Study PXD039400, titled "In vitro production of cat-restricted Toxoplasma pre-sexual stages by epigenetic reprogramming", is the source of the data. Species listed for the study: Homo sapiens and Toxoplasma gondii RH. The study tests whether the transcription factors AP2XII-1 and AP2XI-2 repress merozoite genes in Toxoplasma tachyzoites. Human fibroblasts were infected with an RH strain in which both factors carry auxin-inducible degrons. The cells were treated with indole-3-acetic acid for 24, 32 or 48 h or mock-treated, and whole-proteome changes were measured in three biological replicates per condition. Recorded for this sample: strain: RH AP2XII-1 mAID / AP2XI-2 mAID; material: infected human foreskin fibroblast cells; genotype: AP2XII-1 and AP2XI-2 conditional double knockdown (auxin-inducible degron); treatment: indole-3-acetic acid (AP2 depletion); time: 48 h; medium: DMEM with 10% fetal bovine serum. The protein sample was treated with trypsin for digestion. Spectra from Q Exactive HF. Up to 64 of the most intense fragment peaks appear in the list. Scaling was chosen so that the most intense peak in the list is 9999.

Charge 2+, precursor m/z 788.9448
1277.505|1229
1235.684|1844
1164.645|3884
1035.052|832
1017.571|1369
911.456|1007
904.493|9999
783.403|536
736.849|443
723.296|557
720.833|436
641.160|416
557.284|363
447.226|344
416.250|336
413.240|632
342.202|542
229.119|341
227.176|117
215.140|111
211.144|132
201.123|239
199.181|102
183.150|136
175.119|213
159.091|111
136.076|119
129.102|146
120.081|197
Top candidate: DLLAFIPLLSTW[+31.9898]R
Match probability: 0.80
Alternative assignments: other (prob. 0.20)
Peak labels:
1277.505|1229 [unknown]
1235.684|1844 [y10]
1164.645|3884 [y9]
1035.052|832 [unknown]
1017.571|1369 [y8]
911.456|1007 [unknown]
904.493|9999 [y7]
783.403|536 [unknown]
736.849|443 [unknown]
723.296|557 [unknown]
720.833|436 [unknown]
641.160|416 [unknown]
557.284|363 [unknown]
447.226|344 [unknown]
416.250|336 [unknown]
413.240|632 [b4]
342.202|542 [b3]
229.119|341 [b2]
227.176|117 [int LL]
215.140|111 [unknown]
211.144|132 [int IP]
201.123|239 [a2]
199.181|102 [int LL-CO]
183.150|136 [int IP-CO]
175.119|213 [y1]
159.091|111 [Imm-W]
136.076|119 [unknown]
129.102|146 [unknown]
120.081|197 [Imm-F]